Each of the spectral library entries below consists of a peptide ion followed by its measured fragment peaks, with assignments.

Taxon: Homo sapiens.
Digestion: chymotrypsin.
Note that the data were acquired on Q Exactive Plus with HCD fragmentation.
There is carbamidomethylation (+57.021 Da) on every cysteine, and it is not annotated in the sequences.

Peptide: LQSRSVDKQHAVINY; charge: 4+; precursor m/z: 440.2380
102.055 2
107.049 3
110.071 21 immonium H
116.071 3
119.049 9
120.081 6
123.044 4
129.102 16
131.118 10
136.076 100 immonium Y
143.081 2
143.118 3
147.044 3
156.077 2
161.092 3
165.054 24
166.086 3
182.081 30 y1
188.071 3
205.096 3
209.103 4 internal HA
216.066 2
223.156 2
225.123 4 b2-NH3
228.134 2 internal IN
233.092 3
242.150 8 b2
251.150 5
261.086 3
274.650 2
279.096 2 y2-NH3
319.140 2
322.197 3
331.189 3
346.176 2
383.760 2
396.763 2
408.227 8
411.887 2
412.246 2
412.304 5
417.557 10 b11³⁺
431.741 4
431.801 2
435.573 2
444.907 2
450.257 2
450.581 9 b12³⁺
465.257 2 internal KQHA
469.745 2
491.265 3
505.262 12
512.781 2 b9-H2O²⁺
526.619 2
540.798 5
545.265 3
546.278 2
548.296 2
554.796 15
560.778 5
561.790 2
564.326 2
569.290 8
570.305 2
576.311 4
590.315 6 b10²⁺
596.316 3
603.343 2
603.826 2
604.829 4
609.822 2
610.313 9
611.333 4
611.834 6
616.830 2 b11-H2O²⁺
617.329 4
618.826 12
625.834 20 b11²⁺
638.329 2
661.369 9
666.360 3 b12-H2O²⁺
666.857 4 b12-NH3²⁺
668.366 3
668.857 4
671.386 2 b6
673.322 3
674.334 2
675.367 25 b12²⁺
679.347 3
680.368 2
682.382 2
682.867 2
717.908 3
723.875 3
731.910 5 b13²⁺
732.407 5 b13²⁺ M+1
732.895 5
751.415 5
786.409 7 b7
834.533 4
Match confidence: high, 99%

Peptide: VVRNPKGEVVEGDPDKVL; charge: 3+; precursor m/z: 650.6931
101.071 5
102.055 5 immonium E
110.071 4
129.102 97
132.102 8 y1
136.075 5
171.149 19 a2
178.052 5
187.071 4
199.143 7 b2
201.123 4
210.025 11
213.086 10
226.118 6
229.118 5
231.170 15 y2
244.129 6
265.117 4
286.139 6 internal GEV
323.171 21
336.154 7
341.181 39 internal PDK
347.720 5 b6²⁺
355.244 8 b3
359.027 7
359.263 6 y3
407.192 7
422.238 7
426.755 4
433.221 17
440.249 23 internal PDKV
467.777 3
469.286 13 b4
476.289 23
490.287 27 b9²⁺
496.299 5 internal RNPK
515.252 4
525.823 18
539.821 18 b10²⁺
540.812 5
554.811 5
568.302 5
571.344 22 y5
579.274 3
583.374 6
584.360 6
589.630 3
597.664 9
600.991 15
604.344 12 b11²⁺
606.994 20
609.667 4
612.295 6
612.992 6
613.324 10
618.313 5
618.998 93
621.811 3
622.313 4
625.002 21
633.345 4
636.856 4
641.339 5
641.833 4
645.019 4 p-NH3³⁺
645.659 4
646.075 5
646.324 6
664.388 3
681.366 4 b13-H2O²⁺
681.856 4 b13-NH3²⁺
690.366 100 b13²⁺
694.435 14 b6
715.372 5
723.322 6
728.907 4
741.336 9
743.394 7 y7
764.432 4
764.935 5
781.424 7
796.404 58 b15²⁺
804.920 5
814.437 5
821.455 5
822.394 4
840.409 6
854.427 4 y8-H2O
860.452 17 b16²⁺
872.435 9 y8
880.503 12 b8
881.495 5
885.465 3
971.501 8 y9
979.568 8 b9
980.559 4
990.547 10
1078.628 6 b10
1207.661 4
1379.724 12 b13
Match confidence: high, 99%

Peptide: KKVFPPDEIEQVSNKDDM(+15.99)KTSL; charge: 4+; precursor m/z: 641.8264
101.072 11 immonium Q
102.055 11 immonium E
110.071 21
120.081 26 immonium F
129.066 7
129.102 69 b2²⁺
132.102 16 y1
134.994 7
136.076 18
144.048 5
159.092 7
160.043 7
166.086 12
169.098 5
173.129 7
176.021 9
178.053 42
181.134 10
182.082 9
185.093 6
187.109 5
188.071 10
189.088 5
197.129 6
200.140 9
201.123 6 y2-H2O
205.097 11
210.025 100
212.022 8
212.042 6
215.140 7
217.135 6
219.134 7 y2
223.108 7
226.120 9
228.136 7
231.151 8
240.099 10
243.134 5
244.132 6
257.198 6 b2
258.108 6
286.699 12
300.699 7 b5²⁺
310.141 6 internal PPD
327.168 7
349.226 7 b6²⁺
371.197 7
406.739 8 b7²⁺
439.183 6 internal PPDE
460.217 5
462.745 5 b8-NH3²⁺
471.257 12 b8²⁺
476.288 6
503.333 14 b4
507.797 14
513.805 11
519.280 8 b9-NH3²⁺
526.270 5
527.805 7 b9²⁺
534.256 6 y9²⁺
549.322 11
549.822 14
576.799 11
577.773 16 y10²⁺
592.321 10 b10²⁺
595.312 7 y5
620.319 6
623.320 9
624.298 8
627.302 24 y11²⁺
627.812 9
632.856 7
633.337 9
636.317 9
649.311 7
649.642 9
676.844 6
681.306 6 internal PPDEIE
682.325 26 y12-H2O²⁺
683.005 8
688.001 8 y18³⁺
691.333 14 y12²⁺
701.879 5
723.865 8
738.339 7
746.851 16 y13-H2O²⁺
747.365 8
755.855 24 y13²⁺
796.425 8
835.373 7
840.430 5
923.492 5 b8-H2O
934.432 11 y16²⁺
941.513 17 b8
982.959 6 y17²⁺
1074.553 5
1127.569 5
1154.539 9 y10
1352.704 6
Match confidence: high, 99%

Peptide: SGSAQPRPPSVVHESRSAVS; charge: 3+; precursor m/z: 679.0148
104.306 7
110.071 44 immonium H
117.361 7
120.081 10
129.103 50
156.078 10
159.076 11 internal SA
167.427 7
169.097 13
182.082 8
210.025 18
214.083 9 b3-H2O
232.093 19 b3
234.533 7
240.099 8
240.134 32
285.120 15 b4-H2O
303.131 9 b4
311.172 18
384.195 8
436.713 47 y8²⁺
458.037 8
509.929 10
523.826 10
606.324 23 y6
610.975 9
614.303 9
630.997 9 y18³⁺
631.332 31
634.668 13
644.001 21
650.341 17
650.851 9 b13²⁺
667.659 13
669.862 14
673.010 17 p-H2O³⁺
673.347 31 p-NH3³⁺
684.340 9 b7
733.433 15
735.361 38 y7
766.444 9
766.925 10
802.927 100 y15²⁺
858.445 16 y16-NH3²⁺
866.956 22 y16²⁺
872.419 46 y8
901.953 12
902.467 23 y17²⁺
915.965 17 b18²⁺
916.452 13
945.985 16 y18²⁺
1046.624 17
1064.541 21 b11
1163.609 33 b12
1645.615 10
2066.128 10
Match confidence: high, 99%